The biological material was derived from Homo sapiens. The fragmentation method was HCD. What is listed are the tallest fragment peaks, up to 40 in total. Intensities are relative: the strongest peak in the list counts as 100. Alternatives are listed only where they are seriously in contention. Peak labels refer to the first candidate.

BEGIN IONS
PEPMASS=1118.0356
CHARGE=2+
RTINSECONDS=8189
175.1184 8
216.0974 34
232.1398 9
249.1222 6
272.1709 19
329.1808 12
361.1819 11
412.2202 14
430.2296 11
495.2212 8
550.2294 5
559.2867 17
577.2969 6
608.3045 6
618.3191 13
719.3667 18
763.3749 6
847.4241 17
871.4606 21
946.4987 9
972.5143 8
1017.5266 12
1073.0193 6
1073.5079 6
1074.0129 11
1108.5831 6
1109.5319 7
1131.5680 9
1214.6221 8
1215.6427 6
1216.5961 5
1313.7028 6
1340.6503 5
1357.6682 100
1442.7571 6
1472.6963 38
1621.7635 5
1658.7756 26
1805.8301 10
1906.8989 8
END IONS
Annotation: 175.1184 is y1 +R; 232.1398 is y2 +G; 361.1819 is y3 +E; 618.3191 is y6 +GSI; 719.3667 is y7 +T; 847.4241 is y8 +Q; 946.4987 is y9 +V; 1017.5266 is y10 +A; 1131.5680 is y11 +N; 1357.6682 is y13 +PE; 1472.6963 is y14 +D; 1658.7756 is y15 +W; 1805.8301 is y16 +F; 1906.8989 is y17 +T; 216.0974 is b2 +SQ; 329.1808 is b3 +I; 430.2296 is b4 +T; 577.2969 is b5 +F; 763.3749 is b6 +W; 1340.6503 is y13-NH3; 412.2202 is b4-H2O; 559.2867 is b5-H2O; 1109.5319 is p-NH3++; 249.1222 is internal TF; 550.2294 is internal TFWD
Best hit: SQITFWDPENAVQTGSIEGR
How sure: 99%
Molecular formula: C97H147N27O34
Bonds covered: 15 of 19
Protein match: Periodic tryptophan protein 2 homolog (PWP2, Q15269)
Taxon: Homo sapiens
Neutral mass: 2234.057 Da